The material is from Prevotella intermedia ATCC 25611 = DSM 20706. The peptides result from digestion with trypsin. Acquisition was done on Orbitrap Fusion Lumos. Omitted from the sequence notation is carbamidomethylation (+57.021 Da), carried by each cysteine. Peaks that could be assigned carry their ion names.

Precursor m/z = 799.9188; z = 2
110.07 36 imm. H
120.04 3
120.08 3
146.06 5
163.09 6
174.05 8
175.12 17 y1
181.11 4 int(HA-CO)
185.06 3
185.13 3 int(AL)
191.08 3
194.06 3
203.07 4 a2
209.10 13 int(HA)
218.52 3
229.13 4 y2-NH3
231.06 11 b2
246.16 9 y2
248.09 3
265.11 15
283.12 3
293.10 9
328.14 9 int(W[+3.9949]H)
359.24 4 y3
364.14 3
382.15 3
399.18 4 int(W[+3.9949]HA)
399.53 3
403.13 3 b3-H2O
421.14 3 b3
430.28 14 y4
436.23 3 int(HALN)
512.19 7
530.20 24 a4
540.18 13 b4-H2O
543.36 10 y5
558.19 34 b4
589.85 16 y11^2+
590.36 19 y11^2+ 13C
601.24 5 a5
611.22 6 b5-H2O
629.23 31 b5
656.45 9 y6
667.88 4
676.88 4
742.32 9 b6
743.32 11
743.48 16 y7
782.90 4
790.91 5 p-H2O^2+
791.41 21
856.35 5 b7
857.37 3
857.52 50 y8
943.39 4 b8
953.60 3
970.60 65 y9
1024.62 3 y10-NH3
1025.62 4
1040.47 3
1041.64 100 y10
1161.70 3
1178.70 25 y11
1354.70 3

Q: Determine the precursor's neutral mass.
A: 1597.823 Da, where the mass equals 2 times (m/z − 1.00728).

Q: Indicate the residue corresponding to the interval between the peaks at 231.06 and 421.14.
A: Gap: 190.08 | Match: tryptophan (W) with oxidation to kynurenine | Residue mass: 190.07

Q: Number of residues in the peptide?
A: Residues: 14.

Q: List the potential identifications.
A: DDW[+3.9949]HALNSLIALAR
Chance of being right: 90%

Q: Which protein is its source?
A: histidine kinase (CLI71_12270, A0A2A6EBS0), residues 291 to 304; it is shared, with other genes numbering 5.

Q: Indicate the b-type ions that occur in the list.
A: b2, b3, b4, b5, b6, b7 and b8.

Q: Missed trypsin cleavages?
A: Zero missed sites.